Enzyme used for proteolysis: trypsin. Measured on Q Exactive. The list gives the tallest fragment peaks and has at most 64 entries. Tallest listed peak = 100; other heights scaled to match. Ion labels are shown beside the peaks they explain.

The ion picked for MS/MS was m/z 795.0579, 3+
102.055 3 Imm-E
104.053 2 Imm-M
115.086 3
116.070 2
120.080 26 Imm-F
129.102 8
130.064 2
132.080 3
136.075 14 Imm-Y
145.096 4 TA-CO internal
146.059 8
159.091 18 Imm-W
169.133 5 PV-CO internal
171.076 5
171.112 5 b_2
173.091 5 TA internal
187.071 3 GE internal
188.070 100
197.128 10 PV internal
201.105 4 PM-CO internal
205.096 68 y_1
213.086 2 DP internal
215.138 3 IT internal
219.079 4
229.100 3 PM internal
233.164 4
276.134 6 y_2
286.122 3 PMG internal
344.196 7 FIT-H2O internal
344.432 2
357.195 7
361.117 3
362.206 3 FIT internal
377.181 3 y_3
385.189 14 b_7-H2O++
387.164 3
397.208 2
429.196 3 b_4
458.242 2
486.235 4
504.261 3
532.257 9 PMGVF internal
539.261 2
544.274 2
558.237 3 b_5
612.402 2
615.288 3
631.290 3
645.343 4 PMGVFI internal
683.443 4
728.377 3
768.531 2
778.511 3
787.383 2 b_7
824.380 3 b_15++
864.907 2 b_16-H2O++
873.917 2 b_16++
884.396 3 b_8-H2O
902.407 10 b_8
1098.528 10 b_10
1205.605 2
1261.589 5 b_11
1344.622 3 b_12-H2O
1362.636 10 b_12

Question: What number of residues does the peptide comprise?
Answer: 21 residues.

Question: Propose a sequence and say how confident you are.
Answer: LGEEETKDPVYTPMGVFITAW
Estimated confidence: high, 99%

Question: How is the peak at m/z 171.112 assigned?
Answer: At m/z 171.112 the ion is b_2, which denotes the first 2 residues (LG), charge 1+.

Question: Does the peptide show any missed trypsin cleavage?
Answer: 1; cleavage was missed after K7.

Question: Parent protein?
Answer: DNA polymerase (2, P03680, Bacillus phage), residues 416 to 436.